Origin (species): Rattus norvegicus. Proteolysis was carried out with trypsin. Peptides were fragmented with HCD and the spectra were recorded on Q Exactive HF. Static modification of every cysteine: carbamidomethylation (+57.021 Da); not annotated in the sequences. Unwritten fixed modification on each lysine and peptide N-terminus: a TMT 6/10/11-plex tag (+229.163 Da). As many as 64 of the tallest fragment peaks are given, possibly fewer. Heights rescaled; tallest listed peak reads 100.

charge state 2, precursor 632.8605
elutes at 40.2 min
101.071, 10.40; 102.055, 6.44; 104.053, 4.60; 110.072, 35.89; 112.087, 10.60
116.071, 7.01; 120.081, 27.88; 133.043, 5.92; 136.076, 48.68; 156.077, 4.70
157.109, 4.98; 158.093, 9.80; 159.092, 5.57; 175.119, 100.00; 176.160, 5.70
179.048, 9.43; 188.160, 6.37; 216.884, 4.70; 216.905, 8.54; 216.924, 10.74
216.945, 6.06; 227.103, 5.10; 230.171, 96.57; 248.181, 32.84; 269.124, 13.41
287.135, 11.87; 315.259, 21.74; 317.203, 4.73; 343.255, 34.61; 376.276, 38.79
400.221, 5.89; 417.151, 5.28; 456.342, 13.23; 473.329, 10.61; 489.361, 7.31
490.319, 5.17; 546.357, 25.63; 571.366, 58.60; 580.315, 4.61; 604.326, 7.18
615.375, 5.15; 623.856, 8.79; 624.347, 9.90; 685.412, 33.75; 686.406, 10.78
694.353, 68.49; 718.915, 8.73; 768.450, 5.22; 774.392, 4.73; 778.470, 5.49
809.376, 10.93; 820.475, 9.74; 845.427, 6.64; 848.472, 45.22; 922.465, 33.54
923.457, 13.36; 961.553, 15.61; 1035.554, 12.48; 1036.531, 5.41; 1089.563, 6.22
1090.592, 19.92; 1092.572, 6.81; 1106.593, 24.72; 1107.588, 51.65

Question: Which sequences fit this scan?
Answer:
* ILDNYIER [0.99]

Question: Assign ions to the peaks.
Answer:
- 175.119: y1
- 580.315: y4
- 694.353: y5
- 809.376: y6
- 922.465: y7
- 343.255: b1
- 456.342: b2
- 571.366: b3
- 685.412: b4
- 848.472: b5
- 961.553: b6
- 1090.592: b7
- 157.109: y1-H2O
- 158.093: y1-NH3
- 287.135: y2-NH3
- 400.221: y3-NH3
- 315.259: a1
- 820.475: a5
- 623.856: parent-H2O²⁺
- 624.347: parent-NH3²⁺
- 102.055: E immonium
- 112.087: R-NH3 immonium
- 136.076: Y immonium
- 230.171: whole tag

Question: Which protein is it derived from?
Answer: ATP-dependent DNA/RNA helicase DHX36 (Dhx36, D4A2Z8), residues 236 to 243.

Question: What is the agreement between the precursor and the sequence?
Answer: We calculate m/z 632.8586, so the error is +3.0 ppm.

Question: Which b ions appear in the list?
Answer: b1, b2, b3, b4, b5, b6 and b7.